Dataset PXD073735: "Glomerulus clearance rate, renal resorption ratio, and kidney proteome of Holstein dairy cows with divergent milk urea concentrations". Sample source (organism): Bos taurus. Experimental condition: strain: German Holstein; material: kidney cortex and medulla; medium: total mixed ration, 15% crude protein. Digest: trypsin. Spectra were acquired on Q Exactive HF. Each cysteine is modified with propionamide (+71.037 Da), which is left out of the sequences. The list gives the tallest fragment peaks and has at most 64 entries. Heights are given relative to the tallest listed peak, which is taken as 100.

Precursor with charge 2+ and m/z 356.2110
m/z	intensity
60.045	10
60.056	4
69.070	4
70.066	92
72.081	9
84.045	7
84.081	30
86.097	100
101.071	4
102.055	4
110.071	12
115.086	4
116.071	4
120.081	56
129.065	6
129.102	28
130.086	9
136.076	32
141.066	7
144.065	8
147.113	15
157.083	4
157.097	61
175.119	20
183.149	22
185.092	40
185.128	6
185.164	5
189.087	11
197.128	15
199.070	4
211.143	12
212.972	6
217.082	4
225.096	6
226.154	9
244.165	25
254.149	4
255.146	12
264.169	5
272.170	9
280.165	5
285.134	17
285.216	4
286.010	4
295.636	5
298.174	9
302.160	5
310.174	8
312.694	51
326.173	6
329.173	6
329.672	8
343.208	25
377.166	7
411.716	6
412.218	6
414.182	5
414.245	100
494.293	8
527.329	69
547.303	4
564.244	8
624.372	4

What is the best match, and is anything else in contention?
SPLAAPR (99%)

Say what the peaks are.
{"60.045": "a1", "70.066": "immonium P", "86.097": "immonium L/I", "157.097": "a2", "175.119": "y1", "183.149": "int. PL-CO", "185.092": "b2", "185.128": "int. LA", "211.143": "int. PL", "255.146": "y2-NH3", "264.169": "y5++", "272.170": "y2", "280.165": "b3-H2O", "298.174": "b3", "312.694": "y6++", "343.208": "y3", "414.245": "y4", "527.329": "y5"}